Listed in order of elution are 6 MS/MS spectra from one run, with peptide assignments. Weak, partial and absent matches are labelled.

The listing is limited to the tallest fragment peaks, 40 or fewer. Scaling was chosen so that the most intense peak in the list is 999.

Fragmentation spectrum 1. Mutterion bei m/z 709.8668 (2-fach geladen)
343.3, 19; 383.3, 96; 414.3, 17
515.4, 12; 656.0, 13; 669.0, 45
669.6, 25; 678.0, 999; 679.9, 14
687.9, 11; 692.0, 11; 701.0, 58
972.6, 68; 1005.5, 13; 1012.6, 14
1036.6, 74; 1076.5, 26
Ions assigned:
343.3 → b1
383.3 → y3
414.3 → b2
515.4 → b3
701.0 → p-H2O²⁺
1036.6 → b8
1076.5 → y10
ID: (+229.16)-LATASTM(+15.99)DHAR - 0.85; or something else - 0.15
PTMs: a TMT 6/10/11-plex tag on the N-terminus and oxidation on M7 | Precursor error: +0.3 ppm | Peptide ends: one end was not made by the enzyme

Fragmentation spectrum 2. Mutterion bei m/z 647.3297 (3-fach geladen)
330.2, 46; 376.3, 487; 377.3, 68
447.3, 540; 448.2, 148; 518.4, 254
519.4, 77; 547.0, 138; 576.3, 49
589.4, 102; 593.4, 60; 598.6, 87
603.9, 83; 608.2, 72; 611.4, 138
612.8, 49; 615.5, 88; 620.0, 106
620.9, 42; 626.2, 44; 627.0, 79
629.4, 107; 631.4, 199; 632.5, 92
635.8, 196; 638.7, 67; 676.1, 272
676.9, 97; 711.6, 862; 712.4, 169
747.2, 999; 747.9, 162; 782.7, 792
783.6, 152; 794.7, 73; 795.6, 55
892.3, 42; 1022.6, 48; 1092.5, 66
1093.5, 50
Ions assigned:
376.3 → y1
377.3 → y1 iso1
447.3 → y2
448.2 → y2 iso1
518.4 → y3
519.4 → y3 iso1
547.0 → b8²⁺
589.4 → y4
611.4 → b9²⁺
676.1 → b10²⁺
711.6 → b11²⁺
747.2 → b12²⁺
782.7 → b13²⁺
892.3 → b6
1092.5 → b8
1093.5 → b8 iso1
ID: (+229.16)-SAVEEM(+15.99)EAEEAAAK(+229.16) with an M+1 precursor - 0.90
PTMs: a TMT 6/10/11-plex tag on the N-terminus, oxidation on M6 and a TMT 6/10/11-plex tag on K14

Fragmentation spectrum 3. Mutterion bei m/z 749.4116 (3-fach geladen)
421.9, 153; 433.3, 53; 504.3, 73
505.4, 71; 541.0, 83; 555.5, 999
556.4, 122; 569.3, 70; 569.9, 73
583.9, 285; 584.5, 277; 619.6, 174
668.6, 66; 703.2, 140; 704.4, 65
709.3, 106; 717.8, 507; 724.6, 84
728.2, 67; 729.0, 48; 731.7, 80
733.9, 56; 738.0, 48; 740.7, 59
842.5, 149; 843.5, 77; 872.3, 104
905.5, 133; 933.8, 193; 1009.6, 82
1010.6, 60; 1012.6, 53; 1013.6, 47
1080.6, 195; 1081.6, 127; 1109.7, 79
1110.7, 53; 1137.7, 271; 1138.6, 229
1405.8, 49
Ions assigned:
421.9 → y7²⁺
433.3 → y2
504.3 → y3
541.0 → b10²⁺
555.5 → y10²⁺
569.3 → b11²⁺
583.9 → y11²⁺
619.6 → y12²⁺
703.2 → b14²⁺
842.5 → y7
843.5 → y7 iso1
872.3 → b18²⁺
1009.6 → b9
1010.6 → b9 iso1
1012.6 → y9
1080.6 → b10
1081.6 → b10 iso1
1109.7 → y10
1110.7 → y10 iso1
1137.7 → b11
1138.6 → b11 iso1
ID: (+229.16)-TGPP(+15.99)GPSGIAGPP(+15.99)GPP(+15.99)GAAGK(+229.16) - 0.30; or something else - 0.70

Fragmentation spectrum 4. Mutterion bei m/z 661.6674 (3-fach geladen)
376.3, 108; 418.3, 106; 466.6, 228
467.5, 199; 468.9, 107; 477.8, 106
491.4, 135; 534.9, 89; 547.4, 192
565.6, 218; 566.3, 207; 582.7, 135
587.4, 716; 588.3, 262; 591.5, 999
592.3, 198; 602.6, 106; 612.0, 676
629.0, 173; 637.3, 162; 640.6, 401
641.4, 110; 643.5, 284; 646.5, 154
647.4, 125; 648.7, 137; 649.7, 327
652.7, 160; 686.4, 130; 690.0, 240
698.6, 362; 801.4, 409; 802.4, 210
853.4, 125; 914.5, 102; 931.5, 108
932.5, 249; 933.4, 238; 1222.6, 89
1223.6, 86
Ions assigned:
534.9 → b8²⁺
565.6 → y10²⁺
587.4 → y5
588.3 → y5 iso1
591.5 → b9²⁺
648.7 → b10²⁺
686.4 → y6
698.6 → b11²⁺
801.4 → y7
802.4 → y7 iso1
853.4 → b6
914.5 → y8
ID: (+229.16)-GGQM(+15.99)SFTNLDVPSLDR with an M+1 precursor - 0.90
PTMs: a TMT 6/10/11-plex tag on the N-terminus and oxidation on M4

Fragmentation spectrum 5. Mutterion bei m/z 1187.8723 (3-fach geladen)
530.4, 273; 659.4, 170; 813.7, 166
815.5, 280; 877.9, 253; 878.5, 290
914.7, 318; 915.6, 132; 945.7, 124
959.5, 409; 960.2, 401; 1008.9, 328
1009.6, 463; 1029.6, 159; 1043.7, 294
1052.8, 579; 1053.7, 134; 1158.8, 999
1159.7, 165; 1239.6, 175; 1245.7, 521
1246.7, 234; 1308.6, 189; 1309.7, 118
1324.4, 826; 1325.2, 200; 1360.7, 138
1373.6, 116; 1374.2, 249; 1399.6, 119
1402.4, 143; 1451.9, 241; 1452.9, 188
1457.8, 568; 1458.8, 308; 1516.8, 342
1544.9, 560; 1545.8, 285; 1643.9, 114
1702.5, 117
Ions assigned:
530.4 → y3
659.4 → y4
813.7 → b11²⁺ or y14-H2O²⁺
815.5 → y6
877.9 → b12²⁺
914.7 → y7
915.6 → y7 iso1
959.5 → b13²⁺
1008.9 → b14²⁺
1029.6 → y8
1043.7 → b15-H2O²⁺
1052.8 → b15²⁺
1158.8 → b17²⁺ or y9
1239.6 → b8
1245.7 → y10
1246.7 → y10 iso1
1324.4 → b20²⁺
1360.7 → y11
1373.6 → b21²⁺
1399.6 → b9
1402.4 → b22²⁺
1451.9 → b23²⁺
1457.8 → y12
1458.8 → y12 iso1
1544.9 → b25²⁺ or y13
1643.9 → y14
ID: (+229.16)-REGEC(+57.02)C(+57.02)AFC(+57.02)PEEYVSPN(+0.98)SEDVGVEGPK(+229.16) with an M+1 precursor - 0.90
PTMs: a TMT 6/10/11-plex tag on the N-terminus, carbamidomethylation on C5, carbamidomethylation on C6, carbamidomethylation on C9, deamidation on N17 and a TMT 6/10/11-plex tag on K27

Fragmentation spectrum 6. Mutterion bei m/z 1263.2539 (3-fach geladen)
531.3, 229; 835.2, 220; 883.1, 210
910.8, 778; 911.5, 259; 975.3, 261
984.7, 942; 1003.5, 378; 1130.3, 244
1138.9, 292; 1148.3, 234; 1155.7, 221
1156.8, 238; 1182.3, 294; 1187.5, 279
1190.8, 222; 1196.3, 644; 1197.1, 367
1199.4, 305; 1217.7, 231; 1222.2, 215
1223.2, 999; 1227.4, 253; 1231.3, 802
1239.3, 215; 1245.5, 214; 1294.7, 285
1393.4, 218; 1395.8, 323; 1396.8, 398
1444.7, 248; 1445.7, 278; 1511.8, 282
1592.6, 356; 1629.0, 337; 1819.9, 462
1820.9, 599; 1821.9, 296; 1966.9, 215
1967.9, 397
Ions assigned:
531.3 → b3
835.2 → b14²⁺
910.8 → y13²⁺ or b16-H2O²⁺
1003.5 → b7
1138.9 → b20²⁺
1196.3 → b21²⁺
1294.7 → y8
1395.8 → y9
1444.7 → b12
1445.7 → b12 iso1
1819.9 → y13
1820.9 → b16-H2O
1821.9 → b16-H2O iso1
1966.9 → b17
ID: (+229.16)-EGDTQNEPSGEAHSLGQPPDDTPYEWDLDK(+229.16) with an M+2 precursor - 0.65; or (+229.16)-EGDTQNEPSGEAHSLGQ(+0.98)PPDDTPYEWDLDK(+229.16) with an M+1 precursor - 0.20; or something else - 0.15
Either deamidation, or the instrument picked a heavier isotope.

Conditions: Species sampled: Mus musculus. Whole eyes minus lens; reduction, alkylation, ethanol-chloroform precipitation, trypsin digestion, TMT11 labelling, pooled, high-pH reversed-phase fractionation into 12 fractions, SPS-MS3 on Orbitrap Fusion Lumos. The proteins had been digested by trypsin. The spectra come from Orbitrap Fusion Lumos, and fragmentation was by CID. Fragment masses are of low resolution, good to about 0.5 m/z.